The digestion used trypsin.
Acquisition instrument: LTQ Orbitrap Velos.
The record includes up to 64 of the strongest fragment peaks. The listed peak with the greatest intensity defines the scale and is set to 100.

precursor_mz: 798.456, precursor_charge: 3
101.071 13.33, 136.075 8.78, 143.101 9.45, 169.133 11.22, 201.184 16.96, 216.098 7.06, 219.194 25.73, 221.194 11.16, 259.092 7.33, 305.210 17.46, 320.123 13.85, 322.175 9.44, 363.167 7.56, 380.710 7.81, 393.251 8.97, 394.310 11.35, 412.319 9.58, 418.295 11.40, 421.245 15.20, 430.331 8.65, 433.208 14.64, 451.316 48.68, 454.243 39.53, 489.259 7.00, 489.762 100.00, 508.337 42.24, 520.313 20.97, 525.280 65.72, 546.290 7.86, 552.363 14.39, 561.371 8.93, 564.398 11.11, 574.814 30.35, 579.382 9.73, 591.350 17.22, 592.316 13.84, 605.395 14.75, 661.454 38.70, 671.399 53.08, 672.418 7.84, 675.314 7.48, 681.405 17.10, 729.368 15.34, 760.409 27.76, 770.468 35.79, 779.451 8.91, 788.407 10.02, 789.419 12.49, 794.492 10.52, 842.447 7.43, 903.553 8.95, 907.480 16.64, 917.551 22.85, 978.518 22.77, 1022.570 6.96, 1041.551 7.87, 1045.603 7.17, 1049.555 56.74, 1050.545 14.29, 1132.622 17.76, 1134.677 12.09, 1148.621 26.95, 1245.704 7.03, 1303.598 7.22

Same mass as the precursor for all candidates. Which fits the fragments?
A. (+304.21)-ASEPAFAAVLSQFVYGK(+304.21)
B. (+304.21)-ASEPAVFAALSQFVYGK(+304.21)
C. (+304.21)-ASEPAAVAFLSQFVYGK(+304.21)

(+304.21)-ASEPAFAAVLSQFVYGK(+304.21), listed as A.

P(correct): 90%
Identified fragments: 1049.555 b8+, 671.399 y3+, 451.316 y1+, 508.337 y2+, 770.468 y4+, 760.409 b5+, 1148.621 b9+, 917.551 y5+, 978.518 b7+, 1132.622 y7+, 305.210 cleaved tag, 907.480 b6+, 592.316 b3+, 101.071 imm Q, 136.075 imm Y, 363.167 internal SQF, 1045.603 y6+, 1245.704 y8+